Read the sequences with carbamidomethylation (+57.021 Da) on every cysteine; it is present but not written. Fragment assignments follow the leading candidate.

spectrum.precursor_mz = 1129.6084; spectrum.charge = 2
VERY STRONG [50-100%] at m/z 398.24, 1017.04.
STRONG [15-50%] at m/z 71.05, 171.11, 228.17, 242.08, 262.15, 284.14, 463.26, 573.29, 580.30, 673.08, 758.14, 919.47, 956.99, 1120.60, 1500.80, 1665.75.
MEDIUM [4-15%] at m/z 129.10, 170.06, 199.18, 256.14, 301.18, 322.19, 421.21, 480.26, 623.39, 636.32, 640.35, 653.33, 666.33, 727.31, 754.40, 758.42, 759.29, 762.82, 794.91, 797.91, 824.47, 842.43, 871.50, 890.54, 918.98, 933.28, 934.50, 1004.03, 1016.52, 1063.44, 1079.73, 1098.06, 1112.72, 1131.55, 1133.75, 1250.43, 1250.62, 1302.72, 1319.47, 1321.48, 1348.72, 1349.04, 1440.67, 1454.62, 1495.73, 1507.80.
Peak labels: {"y2": 262.15, "y5": 573.29, "y7": 758.42, "y8": 871.50, "y13": 1348.72, "y19²⁺": 1016.52, "b5": 623.39, "b14": 1500.80, "prec-H2O²⁺": 1120.60}
Match: LLPWLEASFTAASLGKPVDSR [90%]
Modified residues: none; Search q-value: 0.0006; Taxon: Equus caballus; Observed mass: 2257.202 Da; Order not fixed by the main ion series: P3-L5, E6-S8, F9-S13, G15-K16, P17-D19, S20-R21

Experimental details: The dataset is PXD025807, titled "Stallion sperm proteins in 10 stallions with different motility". Source organism: Equus caballus. Conditions of this sample: material: spermatozoa; method: reversed-phase UHPLC, positive ESI, Q-TOF, auto MS/MS, label-free. The proteins had been digested by trypsin. Fragmentation mode: CID.